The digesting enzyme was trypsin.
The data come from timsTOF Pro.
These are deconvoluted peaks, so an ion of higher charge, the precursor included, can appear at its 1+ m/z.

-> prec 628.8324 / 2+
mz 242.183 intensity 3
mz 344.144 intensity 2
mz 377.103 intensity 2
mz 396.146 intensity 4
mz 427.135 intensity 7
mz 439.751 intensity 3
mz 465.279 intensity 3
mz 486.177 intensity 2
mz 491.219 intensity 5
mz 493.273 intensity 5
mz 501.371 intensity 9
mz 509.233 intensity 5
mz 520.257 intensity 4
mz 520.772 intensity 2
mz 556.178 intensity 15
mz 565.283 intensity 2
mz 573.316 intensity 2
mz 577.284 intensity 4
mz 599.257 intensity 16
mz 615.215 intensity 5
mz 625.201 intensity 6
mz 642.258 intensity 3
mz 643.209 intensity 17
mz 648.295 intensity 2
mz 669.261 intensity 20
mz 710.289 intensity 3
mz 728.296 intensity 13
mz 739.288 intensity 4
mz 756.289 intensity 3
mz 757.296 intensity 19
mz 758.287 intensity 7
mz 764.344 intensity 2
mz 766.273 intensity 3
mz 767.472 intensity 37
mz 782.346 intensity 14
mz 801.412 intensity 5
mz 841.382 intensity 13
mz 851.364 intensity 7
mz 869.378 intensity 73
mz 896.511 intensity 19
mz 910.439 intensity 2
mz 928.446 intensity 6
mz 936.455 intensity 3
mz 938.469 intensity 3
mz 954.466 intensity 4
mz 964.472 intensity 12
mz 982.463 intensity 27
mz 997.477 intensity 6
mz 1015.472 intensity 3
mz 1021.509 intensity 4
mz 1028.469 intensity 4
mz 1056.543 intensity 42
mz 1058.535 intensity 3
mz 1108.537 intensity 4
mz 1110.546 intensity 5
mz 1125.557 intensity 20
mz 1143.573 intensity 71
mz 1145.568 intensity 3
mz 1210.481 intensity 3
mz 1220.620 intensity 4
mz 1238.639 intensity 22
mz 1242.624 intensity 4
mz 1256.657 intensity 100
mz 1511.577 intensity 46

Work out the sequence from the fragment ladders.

The neutral mass calculated from the precursor m/z 628.8324 and charge 2+ is 1255.650 Da.

Take water plus a proton (19.018) as the start and read the y series from the C-terminus:
y ion 501.371: +482.353 = a gap of unknown composition
y ion 767.472: +266.101 = tentatively E + H, order unknown
y ion 896.511: +129.039 = E
y ion 1056.543: +160.032 = C(+57.02)
y ion 1143.573: +87.030 = S
Difference between MH+ and the last y ion: 113.08 = L/I

The b ions, taken from the N-terminus, build up from a proton (1.007):
b ion 756.289: +755.282 = a gap of unknown composition
b ion 869.378: +113.089 = L/I
b ion 982.463: +113.085 = L/I
b ion 1110.546: +128.083 = K
The gap from the last b ion to the whole peptide (MH+, less water) is 128.10, which corresponds to K

Partial sequence: LSC[Carbamidomethyl]E(266.101 Da)LLKK. L = Leu or Ile.

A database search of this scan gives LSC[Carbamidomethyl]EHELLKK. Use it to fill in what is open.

266.101 = HE (calculated 266.102)
The whole peptide comes to 1255.659 Da, against 1255.650 measured.

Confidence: 99%
Ion assignments: int. LK = 242.183; int. EHE = 396.146; int. C[Carbamidomethyl]EH = 427.135; y_7-H2O++ = 439.751; int. HELL = 493.273; y_4 = 501.371; int. EHEL = 509.233; y_8-NH3++ = 520.257; int. C[Carbamidomethyl]EHE = 556.178; a_6 = 728.296; b_6 = 756.289; y_6 = 767.472; a_7 = 841.382; b_7-H2O = 851.364; b_7 = 869.378; y_7 = 896.511; a_8 = 954.466; b_8 = 982.463; y_8 = 1056.543; b_9 = 1110.546; y_9-H2O = 1125.557; y_9 = 1143.573; prec = 1256.657